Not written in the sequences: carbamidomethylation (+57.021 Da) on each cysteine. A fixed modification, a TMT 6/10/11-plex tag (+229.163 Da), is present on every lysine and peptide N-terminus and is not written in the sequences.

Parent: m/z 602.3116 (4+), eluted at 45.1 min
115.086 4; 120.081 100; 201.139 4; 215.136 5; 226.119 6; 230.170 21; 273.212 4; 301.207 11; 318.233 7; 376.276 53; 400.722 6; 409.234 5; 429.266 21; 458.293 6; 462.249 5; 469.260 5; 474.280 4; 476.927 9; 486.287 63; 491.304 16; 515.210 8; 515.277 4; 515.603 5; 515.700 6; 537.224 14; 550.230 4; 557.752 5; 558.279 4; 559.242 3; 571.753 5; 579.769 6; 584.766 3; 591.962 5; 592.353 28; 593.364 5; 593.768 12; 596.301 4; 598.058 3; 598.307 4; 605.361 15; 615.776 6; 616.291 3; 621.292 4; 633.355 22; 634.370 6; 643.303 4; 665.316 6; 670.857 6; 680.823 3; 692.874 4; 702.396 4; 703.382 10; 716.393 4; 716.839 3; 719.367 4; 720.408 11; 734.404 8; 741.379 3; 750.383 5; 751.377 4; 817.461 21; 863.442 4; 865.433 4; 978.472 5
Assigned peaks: none
Likeliest peptide: no reliable match
Neutral mass: 2405.217 Da

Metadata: The specimen is from Homo sapiens. Experimental condition: material: vitreous humor. Cleavage enzyme: trypsin. Which instrument and fragmentation? Orbitrap Exploris 480 and HCD.